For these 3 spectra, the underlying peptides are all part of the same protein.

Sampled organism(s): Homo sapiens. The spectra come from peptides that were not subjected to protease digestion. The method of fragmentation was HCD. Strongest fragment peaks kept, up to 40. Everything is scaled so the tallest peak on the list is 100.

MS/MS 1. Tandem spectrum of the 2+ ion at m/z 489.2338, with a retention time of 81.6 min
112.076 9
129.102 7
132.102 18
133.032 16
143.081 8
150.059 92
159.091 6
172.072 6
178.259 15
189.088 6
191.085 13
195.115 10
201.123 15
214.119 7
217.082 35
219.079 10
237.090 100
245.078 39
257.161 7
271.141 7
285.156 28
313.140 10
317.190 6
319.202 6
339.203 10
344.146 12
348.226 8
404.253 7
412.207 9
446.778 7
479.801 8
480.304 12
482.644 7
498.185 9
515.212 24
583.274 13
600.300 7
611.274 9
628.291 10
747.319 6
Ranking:
- DEVNGLISM - firm, 99%
Assigned peaks: 150.059 [y1]; 237.090 [y2]; 245.078 [b2]; 344.146 [b3]; 515.212 [b5]; 628.291 [b6]; 219.079 [y2-H2O]; 498.185 [b5-NH3]; 611.274 [b6-NH3]; 217.082 [a2]; 600.300 [a6]; 172.072 [int(NG)]; 201.123 [int(IS)]; 214.119 [int(VN)]; 271.141 [int(VNG)]; 285.156 [int(NGL)]

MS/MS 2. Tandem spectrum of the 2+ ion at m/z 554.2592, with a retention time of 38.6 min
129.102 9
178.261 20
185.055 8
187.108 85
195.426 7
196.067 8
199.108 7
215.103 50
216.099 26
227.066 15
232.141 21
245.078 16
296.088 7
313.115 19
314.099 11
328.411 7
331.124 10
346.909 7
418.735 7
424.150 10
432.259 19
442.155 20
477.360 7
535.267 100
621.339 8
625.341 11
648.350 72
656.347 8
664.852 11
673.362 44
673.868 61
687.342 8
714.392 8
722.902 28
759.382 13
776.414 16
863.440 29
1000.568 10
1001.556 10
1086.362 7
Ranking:
- EDSQICTVGR - firm, 99%
Assigned peaks: 232.141 [y2]; 432.259 [y4]; 535.267 [y5]; 648.350 [y6]; 776.414 [y7]; 863.440 [y8]; 245.078 [b2]; 759.382 [y7-NH3]; 227.066 [b2-H2O]; 314.099 [b3-H2O]; 442.155 [b4-H2O]; 313.115 [int(DSQ-H2O)]; 331.124 [int(DSQ)]

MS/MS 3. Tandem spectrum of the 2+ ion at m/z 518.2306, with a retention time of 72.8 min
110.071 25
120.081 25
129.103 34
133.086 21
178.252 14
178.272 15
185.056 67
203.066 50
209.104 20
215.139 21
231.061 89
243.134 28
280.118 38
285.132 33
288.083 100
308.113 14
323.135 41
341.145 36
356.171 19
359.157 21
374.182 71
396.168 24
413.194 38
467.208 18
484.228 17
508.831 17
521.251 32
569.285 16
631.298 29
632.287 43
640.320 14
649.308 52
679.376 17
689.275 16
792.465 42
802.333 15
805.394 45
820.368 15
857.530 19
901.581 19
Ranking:
- DDGVQFHAF - firm, 99%
Assigned peaks: 374.182 [y3]; 521.251 [y4]; 649.308 [y5]; 805.394 [y7]; 231.061 [b2]; 288.083 [b3]; 356.171 [y3-H2O]; 632.287 [y5-NH3]; 203.066 [a2]; 209.104 [int(HA)]; 413.194 [int(QFH)]; 484.228 [int(QFHA)]; 110.071 [imm. H]; 120.081 [imm. F]

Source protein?
116 kDa U5 small nuclear ribonucleoprotein component (EFTUD2, Q15029).

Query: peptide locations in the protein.
DEVNGLISM (283-291), DDGVQFHAF (485-493), EDSQICTVGR (520-529).

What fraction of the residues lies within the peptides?
3% of the sequence (28 out of 972 residues).